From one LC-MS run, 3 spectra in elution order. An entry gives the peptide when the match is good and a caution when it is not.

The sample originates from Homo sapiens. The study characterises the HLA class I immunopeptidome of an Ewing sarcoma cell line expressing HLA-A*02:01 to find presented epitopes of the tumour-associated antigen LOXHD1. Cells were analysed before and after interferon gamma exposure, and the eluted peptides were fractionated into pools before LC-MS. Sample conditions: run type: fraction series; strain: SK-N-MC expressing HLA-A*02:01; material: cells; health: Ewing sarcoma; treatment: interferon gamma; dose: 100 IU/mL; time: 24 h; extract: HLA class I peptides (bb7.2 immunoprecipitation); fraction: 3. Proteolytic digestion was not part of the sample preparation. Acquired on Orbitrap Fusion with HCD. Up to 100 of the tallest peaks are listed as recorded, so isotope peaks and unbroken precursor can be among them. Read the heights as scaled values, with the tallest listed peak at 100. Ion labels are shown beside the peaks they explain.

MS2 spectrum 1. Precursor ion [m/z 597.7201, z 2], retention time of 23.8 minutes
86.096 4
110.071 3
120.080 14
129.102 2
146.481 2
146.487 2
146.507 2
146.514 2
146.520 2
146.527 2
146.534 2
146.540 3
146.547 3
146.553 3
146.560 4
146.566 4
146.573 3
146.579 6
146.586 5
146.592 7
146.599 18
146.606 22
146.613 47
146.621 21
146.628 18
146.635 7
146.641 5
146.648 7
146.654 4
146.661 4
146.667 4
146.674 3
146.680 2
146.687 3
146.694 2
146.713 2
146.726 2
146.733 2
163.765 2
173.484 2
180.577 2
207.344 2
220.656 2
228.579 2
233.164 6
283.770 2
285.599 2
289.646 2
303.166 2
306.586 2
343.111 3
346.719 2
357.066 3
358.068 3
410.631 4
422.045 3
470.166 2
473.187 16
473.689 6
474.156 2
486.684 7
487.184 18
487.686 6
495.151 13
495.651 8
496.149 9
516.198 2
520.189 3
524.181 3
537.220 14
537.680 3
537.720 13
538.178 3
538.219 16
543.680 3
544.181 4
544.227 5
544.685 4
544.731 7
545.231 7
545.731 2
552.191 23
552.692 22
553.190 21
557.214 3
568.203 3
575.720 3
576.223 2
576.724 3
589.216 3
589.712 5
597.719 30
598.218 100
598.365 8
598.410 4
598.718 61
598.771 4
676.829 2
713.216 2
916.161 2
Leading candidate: no peptide assigned

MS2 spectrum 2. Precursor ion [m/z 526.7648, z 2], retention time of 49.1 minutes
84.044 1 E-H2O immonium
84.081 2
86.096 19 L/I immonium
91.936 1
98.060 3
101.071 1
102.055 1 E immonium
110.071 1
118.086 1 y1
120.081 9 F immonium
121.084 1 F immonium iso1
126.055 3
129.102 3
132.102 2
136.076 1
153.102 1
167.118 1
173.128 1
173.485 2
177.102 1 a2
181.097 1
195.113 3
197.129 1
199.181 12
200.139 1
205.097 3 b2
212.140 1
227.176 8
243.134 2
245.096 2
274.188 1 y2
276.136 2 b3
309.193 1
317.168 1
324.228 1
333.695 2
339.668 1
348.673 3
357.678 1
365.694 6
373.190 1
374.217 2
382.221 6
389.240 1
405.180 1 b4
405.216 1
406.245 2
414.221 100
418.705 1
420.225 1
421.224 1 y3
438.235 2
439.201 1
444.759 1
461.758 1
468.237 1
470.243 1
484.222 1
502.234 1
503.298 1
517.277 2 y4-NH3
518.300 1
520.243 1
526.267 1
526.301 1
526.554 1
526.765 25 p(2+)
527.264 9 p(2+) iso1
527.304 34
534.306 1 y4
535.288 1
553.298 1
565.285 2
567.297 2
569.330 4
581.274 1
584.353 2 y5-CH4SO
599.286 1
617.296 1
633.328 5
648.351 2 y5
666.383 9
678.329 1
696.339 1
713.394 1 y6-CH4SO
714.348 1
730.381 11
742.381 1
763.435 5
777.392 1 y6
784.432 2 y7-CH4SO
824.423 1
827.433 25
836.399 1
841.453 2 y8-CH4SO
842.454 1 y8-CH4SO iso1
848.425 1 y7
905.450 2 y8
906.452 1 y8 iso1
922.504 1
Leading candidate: FGAENLM[+15.9949]RV (confidence 0.90)
Precursor error: +2.8 ppm | Matched intensity: 23% | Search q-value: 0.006 | Taxon: Homo sapiens | Residues the ladder does not order: none
Probable second peptide in the scan: LLPPPM[+15.9949]KEL (2+), giving 132.102: y1 | 227.176: b2 | 324.228: b3 | 389.240: y3 | 633.328: y5 | 730.381: y6 | 827.433: y7 | 922.504: b8

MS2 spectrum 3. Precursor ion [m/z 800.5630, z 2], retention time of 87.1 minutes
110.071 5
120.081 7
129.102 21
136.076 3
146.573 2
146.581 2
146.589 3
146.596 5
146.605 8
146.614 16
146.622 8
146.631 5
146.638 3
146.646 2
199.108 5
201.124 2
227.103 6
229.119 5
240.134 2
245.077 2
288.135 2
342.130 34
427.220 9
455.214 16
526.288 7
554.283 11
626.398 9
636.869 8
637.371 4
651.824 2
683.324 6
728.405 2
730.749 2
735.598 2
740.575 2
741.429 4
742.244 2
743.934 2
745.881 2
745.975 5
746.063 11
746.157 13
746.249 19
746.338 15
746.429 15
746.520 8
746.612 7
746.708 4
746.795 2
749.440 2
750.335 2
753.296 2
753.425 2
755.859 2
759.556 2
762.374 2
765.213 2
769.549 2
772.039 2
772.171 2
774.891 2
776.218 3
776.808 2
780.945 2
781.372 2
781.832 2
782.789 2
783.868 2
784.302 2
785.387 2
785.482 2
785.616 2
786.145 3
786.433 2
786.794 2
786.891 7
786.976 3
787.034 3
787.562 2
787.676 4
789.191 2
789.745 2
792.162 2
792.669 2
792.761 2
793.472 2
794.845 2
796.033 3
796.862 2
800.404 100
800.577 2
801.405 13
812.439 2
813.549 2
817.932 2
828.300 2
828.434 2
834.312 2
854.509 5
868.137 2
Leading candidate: unassigned